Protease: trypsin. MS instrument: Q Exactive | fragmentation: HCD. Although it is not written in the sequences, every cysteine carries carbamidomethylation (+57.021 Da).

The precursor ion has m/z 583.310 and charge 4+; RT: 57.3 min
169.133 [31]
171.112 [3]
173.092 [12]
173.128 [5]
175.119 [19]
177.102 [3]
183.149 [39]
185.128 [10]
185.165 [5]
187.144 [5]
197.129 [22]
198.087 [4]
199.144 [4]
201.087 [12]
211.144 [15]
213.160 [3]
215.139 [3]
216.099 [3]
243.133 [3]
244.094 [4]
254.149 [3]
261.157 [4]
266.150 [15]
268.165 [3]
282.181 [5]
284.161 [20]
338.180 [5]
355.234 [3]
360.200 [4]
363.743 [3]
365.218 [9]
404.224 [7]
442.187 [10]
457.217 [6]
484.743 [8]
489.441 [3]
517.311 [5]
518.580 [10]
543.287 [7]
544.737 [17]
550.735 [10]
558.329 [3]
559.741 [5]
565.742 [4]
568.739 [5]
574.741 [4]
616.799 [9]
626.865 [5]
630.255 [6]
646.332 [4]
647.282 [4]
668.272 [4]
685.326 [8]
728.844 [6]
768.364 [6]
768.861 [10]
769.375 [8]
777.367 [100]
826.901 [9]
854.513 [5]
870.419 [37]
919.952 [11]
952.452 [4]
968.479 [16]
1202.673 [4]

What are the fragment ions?
* 777.367 = y13++
* 183.149 = LP-CO internal
* 870.419 = y15++
* 169.133 = PV-CO internal
* 197.129 = PV internal
* 284.161 = PVS internal
* 175.119 = y1
* 968.479 = y17++
* 211.144 = LP internal
* 266.150 = PVS-H2O internal
* 201.087 = AE internal
* 173.092 = AE-CO internal
* 919.952 = y16++
* 518.580 = y13+++
* 185.128 = b2
* 768.861 = y13-NH3++
* 616.799 = y10++
* 826.901 = y14++
* 685.326 = y11++
* 543.287 = y5
* 457.217 = y11+++
* 768.364 = y13-H2O++
* 728.844 = y12++
* 282.181 = b3
* 215.139 = EL-CO internal
* 243.133 = EL internal

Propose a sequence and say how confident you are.
1) ALPLPVSVPSHCELMRPAAER (confidence 99%)